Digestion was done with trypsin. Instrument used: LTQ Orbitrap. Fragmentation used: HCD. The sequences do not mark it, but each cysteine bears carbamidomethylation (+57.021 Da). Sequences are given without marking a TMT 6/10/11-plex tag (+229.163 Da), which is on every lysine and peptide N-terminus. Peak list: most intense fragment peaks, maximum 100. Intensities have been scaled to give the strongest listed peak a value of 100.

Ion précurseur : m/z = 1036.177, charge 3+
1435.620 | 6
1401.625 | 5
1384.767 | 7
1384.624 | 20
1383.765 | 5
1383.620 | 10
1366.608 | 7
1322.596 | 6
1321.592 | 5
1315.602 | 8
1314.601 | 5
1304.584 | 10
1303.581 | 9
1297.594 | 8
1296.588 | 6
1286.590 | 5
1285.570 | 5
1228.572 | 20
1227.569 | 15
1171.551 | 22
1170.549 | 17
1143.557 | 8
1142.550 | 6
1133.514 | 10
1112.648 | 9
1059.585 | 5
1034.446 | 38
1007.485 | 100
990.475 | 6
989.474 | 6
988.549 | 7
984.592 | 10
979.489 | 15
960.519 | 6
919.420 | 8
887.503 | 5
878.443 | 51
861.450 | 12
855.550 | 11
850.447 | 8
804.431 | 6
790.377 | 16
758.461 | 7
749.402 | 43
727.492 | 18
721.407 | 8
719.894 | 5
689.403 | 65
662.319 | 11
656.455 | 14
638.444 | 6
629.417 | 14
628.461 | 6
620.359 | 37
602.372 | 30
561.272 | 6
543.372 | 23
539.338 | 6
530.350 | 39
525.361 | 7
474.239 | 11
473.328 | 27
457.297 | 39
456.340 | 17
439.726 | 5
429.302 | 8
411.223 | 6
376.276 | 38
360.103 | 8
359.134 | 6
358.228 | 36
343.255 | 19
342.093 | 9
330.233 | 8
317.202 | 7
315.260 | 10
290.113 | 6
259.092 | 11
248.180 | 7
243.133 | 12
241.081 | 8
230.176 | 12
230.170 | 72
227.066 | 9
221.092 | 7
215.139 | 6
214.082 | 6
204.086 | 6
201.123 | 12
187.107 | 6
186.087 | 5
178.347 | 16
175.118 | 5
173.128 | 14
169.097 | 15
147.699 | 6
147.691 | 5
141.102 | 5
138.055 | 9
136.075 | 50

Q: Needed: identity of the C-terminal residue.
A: Lysine (K)

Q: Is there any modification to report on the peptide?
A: None.

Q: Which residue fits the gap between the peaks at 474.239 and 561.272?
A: Measured gap 87.033 versus residue mass 87.032: a match to serine (S).

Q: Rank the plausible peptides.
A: EDSTQEDVTSMPALENAATEEVGPK
Match confidence: confident, 99%
Lower-ranked matches: none found

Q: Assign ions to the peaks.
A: 230.170 tag ion; 376.276 y1+; 473.328 y2+; 474.239 b2+; 530.350 y3+; 561.272 b3+; 629.417 y4+; 662.319 b4+; 758.461 y5+; 790.377 b5+; 887.503 y6+; 919.420 b6+; 988.549 y7+; 1034.446 b7+; 1059.585 y8+; 1133.514 b8+; 1303.581 b10-H2O+; 1304.584 b10-H2O+ isotope; 1321.592 b10+; 1322.596 b10+ isotope

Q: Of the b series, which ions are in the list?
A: b2, b3, b4, b5, b6, b7, b8 and b10.